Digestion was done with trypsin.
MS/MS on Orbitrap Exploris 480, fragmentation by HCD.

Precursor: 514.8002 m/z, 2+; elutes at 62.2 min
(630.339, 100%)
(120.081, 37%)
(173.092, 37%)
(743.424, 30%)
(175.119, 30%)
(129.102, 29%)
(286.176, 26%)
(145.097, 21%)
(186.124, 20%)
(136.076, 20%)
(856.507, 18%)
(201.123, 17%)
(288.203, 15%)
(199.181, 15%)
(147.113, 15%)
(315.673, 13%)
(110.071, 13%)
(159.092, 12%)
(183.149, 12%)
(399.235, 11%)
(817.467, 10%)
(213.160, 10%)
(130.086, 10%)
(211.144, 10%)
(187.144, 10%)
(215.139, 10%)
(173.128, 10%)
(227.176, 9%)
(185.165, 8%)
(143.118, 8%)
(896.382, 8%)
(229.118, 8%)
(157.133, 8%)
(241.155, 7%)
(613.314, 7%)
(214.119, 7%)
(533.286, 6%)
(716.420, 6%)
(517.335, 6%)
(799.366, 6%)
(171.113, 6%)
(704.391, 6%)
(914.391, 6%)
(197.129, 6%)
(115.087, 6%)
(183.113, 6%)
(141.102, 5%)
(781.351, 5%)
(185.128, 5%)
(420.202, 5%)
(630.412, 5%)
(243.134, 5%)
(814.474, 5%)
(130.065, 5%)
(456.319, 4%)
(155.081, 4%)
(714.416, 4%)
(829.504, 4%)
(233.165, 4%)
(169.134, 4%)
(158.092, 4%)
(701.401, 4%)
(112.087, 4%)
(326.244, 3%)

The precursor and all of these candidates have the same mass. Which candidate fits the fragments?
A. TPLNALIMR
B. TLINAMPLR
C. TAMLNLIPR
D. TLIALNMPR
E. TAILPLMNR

TAILPLMNR, labeled E. Matching the b and y ions to the spectrum gives 1 for A, 4 for B, 3 for C, 5 for D and 9 for E.

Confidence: almost certain
Marked peaks:
mz,ion
175.119,y1
420.202,y3
533.286,y4
630.339,y5
315.673,y5++
743.424,y6
856.507,y7
173.092,b2
286.176,b3
158.092,y1-NH3
613.314,y5-NH3
155.081,b2-H2O
145.097,a2
112.087,imm(R-NH3)